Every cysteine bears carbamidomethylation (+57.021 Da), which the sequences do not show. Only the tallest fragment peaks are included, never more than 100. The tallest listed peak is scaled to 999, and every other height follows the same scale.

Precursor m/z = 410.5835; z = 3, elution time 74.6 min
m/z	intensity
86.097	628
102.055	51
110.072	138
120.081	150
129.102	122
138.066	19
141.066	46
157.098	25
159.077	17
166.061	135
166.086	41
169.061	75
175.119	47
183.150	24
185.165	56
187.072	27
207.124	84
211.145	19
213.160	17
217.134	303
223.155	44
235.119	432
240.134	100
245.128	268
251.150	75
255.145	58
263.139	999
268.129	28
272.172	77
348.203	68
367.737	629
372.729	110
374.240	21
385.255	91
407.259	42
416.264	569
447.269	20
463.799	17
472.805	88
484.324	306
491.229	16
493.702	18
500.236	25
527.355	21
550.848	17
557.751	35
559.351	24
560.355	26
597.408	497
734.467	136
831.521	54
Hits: {"EGVLPHLVLPR": 0.99}
PTMs: none
Chemical formula: C57H96N16O14
Theoretical neutral mass: 1228.7292 Da
Bond coverage: 10 of 10
Precursor neutral mass: 1228.729 Da
Residues whose order the peaks leave open: none
Fragment ions:
m/z 175.119: y1
m/z 272.172: y2
m/z 385.255: y3
m/z 484.324: y4
m/z 597.408: y5
m/z 734.467: y6
m/z 367.737: y6 2+
m/z 831.521: y7
m/z 416.264: y7 2+
m/z 472.805: y8 2+
m/z 550.848: y10 2+
m/z 187.072: b2
m/z 255.145: y2-NH3
m/z 169.061: b2-H2O
m/z 268.129: b3-H2O
m/z 102.055: a1
m/z 159.077: a2
m/z 129.102: internal GV-CO
m/z 157.098: internal GV
m/z 183.150: internal LP-CO
m/z 185.165: internal VL-CO
m/z 207.124: internal PH-CO
m/z 211.145: internal LP
m/z 213.160: internal VL
m/z 223.155: internal HL-CO
m/z 235.119: internal PH
m/z 251.150: internal HL
m/z 348.203: internal LPH
m/z 447.269: internal VLPH
m/z 560.355: internal PHLVL
m/z 86.097: L/I immonium
m/z 110.072: H immonium

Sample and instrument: In terms of species, the sample is from Methylocystis hydrogenophila. The sample: strain: SC2; material: cells. Protease for the digest: trypsin. Which instrument? Q Exactive.